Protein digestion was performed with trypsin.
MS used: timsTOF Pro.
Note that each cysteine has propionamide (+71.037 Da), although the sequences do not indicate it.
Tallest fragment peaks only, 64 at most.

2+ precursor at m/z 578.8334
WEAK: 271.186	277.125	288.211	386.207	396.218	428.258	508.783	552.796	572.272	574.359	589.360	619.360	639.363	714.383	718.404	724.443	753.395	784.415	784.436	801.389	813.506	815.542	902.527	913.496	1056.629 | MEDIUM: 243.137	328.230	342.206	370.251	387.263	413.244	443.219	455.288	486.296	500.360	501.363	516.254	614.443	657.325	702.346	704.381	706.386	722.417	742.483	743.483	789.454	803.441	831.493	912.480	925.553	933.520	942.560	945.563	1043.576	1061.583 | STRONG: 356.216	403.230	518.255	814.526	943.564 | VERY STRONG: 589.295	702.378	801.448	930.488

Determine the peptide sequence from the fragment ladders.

Charge 2+ and m/z 578.8334 put the neutral mass of the precursor at 1155.652 Da.

y ladder (C-terminus first), start = water + proton (19.018):
y(n) 403.230: +384.212 = a gap, left open
y(n) 518.255: +115.025 = D
y(n) 589.295: +71.040 = A
y(n) 702.378: +113.083 = L/I
y(n) 801.448: +99.070 = V
y(n) 930.488: +129.040 = E
y(n) 1043.576: +113.088 = L/I
Remainder from the last y ion to MH+: 113.08 = L/I

With a proton (1.007) as the starting point, the b ladder from the N-terminus reads:
b(n) 356.216: +355.209 = a gap, left open
b(n) 455.288: +99.072 = V

These steps get as far as LLEVLAD<gap 384.212>, leaving the gaps open. L is written for L/I.

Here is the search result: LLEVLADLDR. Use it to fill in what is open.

LDR accounts for the 384.212 gap (calc. 384.212).
Total: 1155.650 Da calculated, 1155.652 Da from the precursor.

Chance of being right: 0.99
Labelled peaks:
mz,ion
403.230,y3
518.255,y4
589.295,y5
702.378,y6
801.448,y7
930.488,y8
1043.576,y9
356.216,b3
455.288,b4
386.207,y3-NH3
572.272,y5-NH3
784.415,y7-NH3
912.480,y8-H2O